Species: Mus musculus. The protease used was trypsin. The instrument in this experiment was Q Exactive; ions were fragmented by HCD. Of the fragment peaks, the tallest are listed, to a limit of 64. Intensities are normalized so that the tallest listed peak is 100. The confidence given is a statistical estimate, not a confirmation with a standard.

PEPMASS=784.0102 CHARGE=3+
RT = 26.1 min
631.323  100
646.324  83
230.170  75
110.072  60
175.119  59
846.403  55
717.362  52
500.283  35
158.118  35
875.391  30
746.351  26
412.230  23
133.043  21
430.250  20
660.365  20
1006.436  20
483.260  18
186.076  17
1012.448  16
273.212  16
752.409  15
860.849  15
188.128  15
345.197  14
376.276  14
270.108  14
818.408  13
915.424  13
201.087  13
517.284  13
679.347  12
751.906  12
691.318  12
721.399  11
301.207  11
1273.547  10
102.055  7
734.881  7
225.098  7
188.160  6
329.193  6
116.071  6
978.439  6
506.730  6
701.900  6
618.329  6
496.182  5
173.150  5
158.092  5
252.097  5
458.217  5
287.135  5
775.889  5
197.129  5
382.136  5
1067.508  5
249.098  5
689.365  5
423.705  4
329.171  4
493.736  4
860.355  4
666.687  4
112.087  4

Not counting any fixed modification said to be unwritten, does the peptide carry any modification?
Yes, a TMT 6/10/11-plex tag on the N-terminus and carbamidomethylation on C7.

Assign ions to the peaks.
175.119 [y1 +R], 500.283 [y4 +PVE], 631.323 [y5 +M], 746.351 [y6 +D], 875.391 [y7 +E], 1012.448 [y8 +H], 506.730 [y8++], 1273.547 [y11 +SSS], 301.207 [b1 +[TMT6plex]-A], 430.250 [b2 +E], 517.284 [b3 +S], 646.324 [b4 +E], 717.362 [b5 +A], 846.403 [b6 +E], 1006.436 [b7 +C[Carbamidomethyl]], 860.355 [b14++], 158.092 [y1-NH3], 287.135 [y2-NH3], 483.260 [y4-NH3], 273.212 [a1], 618.329 [a4], 689.365 [a5], 818.408 [a6], 978.439 [a7], 197.129 [int. PV], 201.087 [int. EA], 225.098 [int. SH], 382.136 [int. HED], 102.055 [imm. E], 110.072 [imm. H], 112.087 [imm. R-NH3], 133.043 [imm. C(cam)], 230.170 [cleaved tag]

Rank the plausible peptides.
[TMT6plex]-AESEAEC[Carbamidomethyl]ASSSHEDMPVER
Probability: 0.99